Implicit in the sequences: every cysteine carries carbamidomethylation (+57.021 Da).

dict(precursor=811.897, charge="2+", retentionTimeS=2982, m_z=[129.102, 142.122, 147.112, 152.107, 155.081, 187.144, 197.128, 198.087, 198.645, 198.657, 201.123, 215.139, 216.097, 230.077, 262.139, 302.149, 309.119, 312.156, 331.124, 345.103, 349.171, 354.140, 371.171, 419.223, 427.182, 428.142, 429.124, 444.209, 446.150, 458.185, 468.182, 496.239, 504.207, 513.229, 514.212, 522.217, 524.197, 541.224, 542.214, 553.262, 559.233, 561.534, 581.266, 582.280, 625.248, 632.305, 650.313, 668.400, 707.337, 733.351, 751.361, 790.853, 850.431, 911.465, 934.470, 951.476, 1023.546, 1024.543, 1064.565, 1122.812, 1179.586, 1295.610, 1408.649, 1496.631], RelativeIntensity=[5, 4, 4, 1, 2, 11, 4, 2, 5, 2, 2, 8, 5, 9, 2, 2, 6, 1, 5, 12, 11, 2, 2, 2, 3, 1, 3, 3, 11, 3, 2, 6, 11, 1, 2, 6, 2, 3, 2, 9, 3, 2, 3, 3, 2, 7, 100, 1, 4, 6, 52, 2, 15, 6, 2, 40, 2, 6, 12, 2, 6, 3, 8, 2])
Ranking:
1) ITNDDLTVTPGFSDK (99%)
Source protein: Choline transporter-like protein (A0A5K4F551)
Residues: 399-413
Species: Schistosoma mansoni
Fragment annotation: 129.102 y1-H2O | 147.112 y1 | 155.081 internal PG | 187.144 a2 | 197.128 b2-H2O | 198.087 internal TN-H2O | 201.123 internal TV | 215.139 b2 | 216.097 internal TN | 230.077 internal ND | 262.139 y2 | 302.149 internal PGF | 312.156 b3-NH3 | 331.124 internal TND | 345.103 internal NDD | 349.171 y3 | 427.182 b4-NH3 | 444.209 b4 | 446.150 internal TNDD | 458.185 internal NDDL | 496.239 y4 | 504.207 internal PGFSD | 541.224 b5-H2O | 553.262 y5 | 559.233 b5 | 632.305 y6-H2O | 650.313 y6 | 733.351 y7-H2O | 751.361 y7 | 850.431 y8 | 951.476 y9 | 1064.565 y10 | 1179.586 y11 | 1408.649 y13

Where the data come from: Species of origin: Schistosoma mansoni. Conditions of this sample: material: esophageal fragment of adult worm; time: adult, 45 days after mouse infection. Proteins were proteolysed with trypsin. Acquisition instrument: Q Exactive HF.